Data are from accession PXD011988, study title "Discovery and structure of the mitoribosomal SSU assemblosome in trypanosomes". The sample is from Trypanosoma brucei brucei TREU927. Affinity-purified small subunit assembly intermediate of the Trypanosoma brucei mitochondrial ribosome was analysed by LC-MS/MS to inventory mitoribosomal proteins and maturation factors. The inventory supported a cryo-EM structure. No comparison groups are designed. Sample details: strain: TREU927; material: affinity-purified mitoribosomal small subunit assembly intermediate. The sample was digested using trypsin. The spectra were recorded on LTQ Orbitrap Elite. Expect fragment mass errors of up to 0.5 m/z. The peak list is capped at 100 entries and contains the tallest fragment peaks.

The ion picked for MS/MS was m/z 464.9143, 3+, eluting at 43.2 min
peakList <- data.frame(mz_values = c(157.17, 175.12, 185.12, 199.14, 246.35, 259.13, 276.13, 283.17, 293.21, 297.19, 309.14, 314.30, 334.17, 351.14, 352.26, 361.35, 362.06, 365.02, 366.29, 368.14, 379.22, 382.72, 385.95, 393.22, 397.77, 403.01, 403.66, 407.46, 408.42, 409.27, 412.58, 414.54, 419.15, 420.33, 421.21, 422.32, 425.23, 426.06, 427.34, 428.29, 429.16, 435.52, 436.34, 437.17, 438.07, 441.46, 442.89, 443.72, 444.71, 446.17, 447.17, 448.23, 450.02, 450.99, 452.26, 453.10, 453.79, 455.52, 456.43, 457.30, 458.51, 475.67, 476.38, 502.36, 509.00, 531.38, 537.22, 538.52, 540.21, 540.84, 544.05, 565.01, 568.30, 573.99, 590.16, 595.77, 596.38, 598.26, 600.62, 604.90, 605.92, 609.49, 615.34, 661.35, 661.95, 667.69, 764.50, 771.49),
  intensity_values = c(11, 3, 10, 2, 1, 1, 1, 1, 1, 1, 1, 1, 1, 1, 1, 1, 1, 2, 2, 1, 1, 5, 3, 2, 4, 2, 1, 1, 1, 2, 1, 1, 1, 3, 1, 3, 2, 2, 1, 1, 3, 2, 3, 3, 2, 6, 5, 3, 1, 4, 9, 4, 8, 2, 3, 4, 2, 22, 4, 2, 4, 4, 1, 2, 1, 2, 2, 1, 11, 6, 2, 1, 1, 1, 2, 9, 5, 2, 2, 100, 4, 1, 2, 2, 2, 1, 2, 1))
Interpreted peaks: a2 or y1-H2O = 157.17 | y1 = 175.12 | b2 = 185.12 | y6^2 = 382.72 | y8^2 = 540.21 | y9-H2O^2 = 595.77 | y9^2 = 604.90
Call: ALEEWPELLHR
ID confidence: 0.99
Mods: none | Chemical formula: C64H97N17O18 | Intensity explained: 43% | Protein match: Uncharacterized protein (Tb09.160.3220, Q38F80) | Residues: 199-209 | Protein's organism: Trypanosoma brucei | Neutral mass: 1391.721 Da